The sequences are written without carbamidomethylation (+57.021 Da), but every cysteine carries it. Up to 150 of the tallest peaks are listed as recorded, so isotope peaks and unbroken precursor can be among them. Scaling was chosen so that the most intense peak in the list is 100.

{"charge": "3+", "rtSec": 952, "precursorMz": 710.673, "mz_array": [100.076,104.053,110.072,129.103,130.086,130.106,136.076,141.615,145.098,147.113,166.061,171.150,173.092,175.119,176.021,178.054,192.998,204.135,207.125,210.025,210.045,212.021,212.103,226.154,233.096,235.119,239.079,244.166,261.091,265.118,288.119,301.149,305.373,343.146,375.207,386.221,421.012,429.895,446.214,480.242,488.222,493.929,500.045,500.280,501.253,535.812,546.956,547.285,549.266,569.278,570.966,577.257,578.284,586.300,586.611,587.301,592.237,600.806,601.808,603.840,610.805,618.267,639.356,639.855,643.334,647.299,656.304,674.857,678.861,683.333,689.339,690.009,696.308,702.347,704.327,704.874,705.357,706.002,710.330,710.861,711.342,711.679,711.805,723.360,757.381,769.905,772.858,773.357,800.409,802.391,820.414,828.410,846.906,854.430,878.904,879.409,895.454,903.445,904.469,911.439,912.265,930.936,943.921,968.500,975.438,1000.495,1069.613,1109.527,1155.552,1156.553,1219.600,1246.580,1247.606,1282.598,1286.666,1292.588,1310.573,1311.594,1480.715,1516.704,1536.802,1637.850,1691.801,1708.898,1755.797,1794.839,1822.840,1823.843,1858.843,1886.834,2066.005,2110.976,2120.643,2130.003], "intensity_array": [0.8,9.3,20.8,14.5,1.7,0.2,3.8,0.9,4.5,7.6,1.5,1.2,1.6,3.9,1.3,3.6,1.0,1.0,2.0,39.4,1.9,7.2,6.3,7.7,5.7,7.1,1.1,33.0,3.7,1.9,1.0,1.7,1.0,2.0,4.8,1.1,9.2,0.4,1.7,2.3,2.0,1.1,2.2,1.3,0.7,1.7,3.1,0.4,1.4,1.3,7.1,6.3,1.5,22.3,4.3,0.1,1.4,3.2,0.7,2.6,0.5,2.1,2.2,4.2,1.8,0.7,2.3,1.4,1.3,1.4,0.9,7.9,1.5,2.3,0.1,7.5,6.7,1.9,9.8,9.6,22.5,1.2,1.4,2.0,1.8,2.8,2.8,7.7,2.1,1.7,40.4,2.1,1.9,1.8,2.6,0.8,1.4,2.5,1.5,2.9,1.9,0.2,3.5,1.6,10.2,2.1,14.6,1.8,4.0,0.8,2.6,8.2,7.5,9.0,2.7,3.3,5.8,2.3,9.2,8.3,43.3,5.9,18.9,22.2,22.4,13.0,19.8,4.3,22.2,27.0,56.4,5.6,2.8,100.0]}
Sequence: MESNRPLM[+15.9949]PTHPHPNMPK (near certain, 99%)
Elemental formula: C90H144N28O26S3; Calculated monoisotopic mass: 2128.9969 Da; Intensity explained: 48%; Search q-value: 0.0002; Source protein: Hemerythrin hhe cation binding subfamily protein (ACA1_272250, L8HFD2); Position in protein: 141-158; Taxon: Acanthamoeba castellanii; Neutral mass: 2128.997 Da
Marked peaks: 147.113 y1, 244.166 y2, 375.207 y3, 586.300 y5, 723.360 y6, 820.414 y7, 578.284 y10^2, 261.091 b2, 618.267 b5, 828.410 b7, 975.438 b8, 488.222 b8^2, 704.327 b12^2, 772.858 b13^2, 1755.797 b15, 1886.834 b16, 943.921 b16^2, 129.103 y1-H2O, 130.086 y1-NH3, 226.154 y2-H2O, 569.278 y5-NH3, 911.439 b8-CH4SO, 1292.588 b11-H2O, 1480.715 b13-CH4SO, 1691.801 b15-CH4SO, 1822.840 b16-CH4SO, 233.096 a2, 800.409 a7, 1858.843 a16, 689.339 parent-CH4SO^3, 2130.003 parent, 343.146 internal-PNM, 446.214 internal-PHPN, 577.257 internal-PHPNM, 104.053 imm. M, 110.072 imm. H, 130.106 y1-H2O 13C, 587.301 y5 13C, 1823.843 b16-CH4SO 13C

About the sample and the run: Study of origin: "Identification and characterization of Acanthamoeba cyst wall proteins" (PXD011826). This sample is of Acanthamoeba castellanii str. Neff origin. Experimental condition: strain: Neff; material: purified mature cyst walls. Proteolysis: trypsin.